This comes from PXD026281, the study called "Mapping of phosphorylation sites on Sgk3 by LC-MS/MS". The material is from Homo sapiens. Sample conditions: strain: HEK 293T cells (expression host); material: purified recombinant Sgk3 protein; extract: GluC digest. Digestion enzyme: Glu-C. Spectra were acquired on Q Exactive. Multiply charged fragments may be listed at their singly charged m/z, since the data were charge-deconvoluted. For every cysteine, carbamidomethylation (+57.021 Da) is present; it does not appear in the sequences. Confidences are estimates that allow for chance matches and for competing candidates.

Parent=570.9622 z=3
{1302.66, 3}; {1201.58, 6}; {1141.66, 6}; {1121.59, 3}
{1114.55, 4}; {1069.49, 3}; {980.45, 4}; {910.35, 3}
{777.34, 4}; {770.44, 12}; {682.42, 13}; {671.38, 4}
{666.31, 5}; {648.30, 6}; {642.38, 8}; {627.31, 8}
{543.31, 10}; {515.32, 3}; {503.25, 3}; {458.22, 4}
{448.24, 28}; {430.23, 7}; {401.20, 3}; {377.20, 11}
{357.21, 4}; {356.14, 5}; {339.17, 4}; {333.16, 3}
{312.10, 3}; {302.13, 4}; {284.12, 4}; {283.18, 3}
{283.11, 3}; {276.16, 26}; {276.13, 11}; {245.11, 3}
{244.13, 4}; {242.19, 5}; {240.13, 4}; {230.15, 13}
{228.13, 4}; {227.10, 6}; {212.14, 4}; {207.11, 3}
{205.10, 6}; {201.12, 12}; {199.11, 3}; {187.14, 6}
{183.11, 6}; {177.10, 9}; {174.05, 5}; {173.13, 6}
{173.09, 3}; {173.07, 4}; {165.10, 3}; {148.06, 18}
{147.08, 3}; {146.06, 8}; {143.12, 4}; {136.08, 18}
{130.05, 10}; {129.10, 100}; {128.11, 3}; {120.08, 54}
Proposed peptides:
1. IKDSVVAGFQW[Dioxidation]ATKE: 0.90
Mods: dioxidation on W11
Chemical formula: C77H119N19O25
Calculated mass: 1709.8625 Da
Bond coverage: 10 of 14
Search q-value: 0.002
Organism: Homo sapiens
Neutral mass: 1709.865 Da
Residues whose order the peaks leave open: I1-K2, S4-V5, A7-G8, F9-Q10
Fragment assignments: y1 +E (148.06); y2 +K (276.16); y3 +T (377.20); y4 +A (448.24); y5 +W[Dioxidation] (666.31); y9 (1069.49); b2 +IK (242.19); b3 +D (357.21); b5 +SV (543.31); b6 +V (642.38); b8 +AG (770.44); y1-H2O (130.05); y4-H2O (430.23); y5-H2O (648.30); y6-NH3 (777.34); y8-H2O (980.45); a5 (515.32); int(VAG) (228.13); int(AGF) (276.13); int(DSV-H2O) (284.12); int(DSV) (302.13); int(GFQ) (333.16); int(DSVV) (401.20); F immonium (120.08)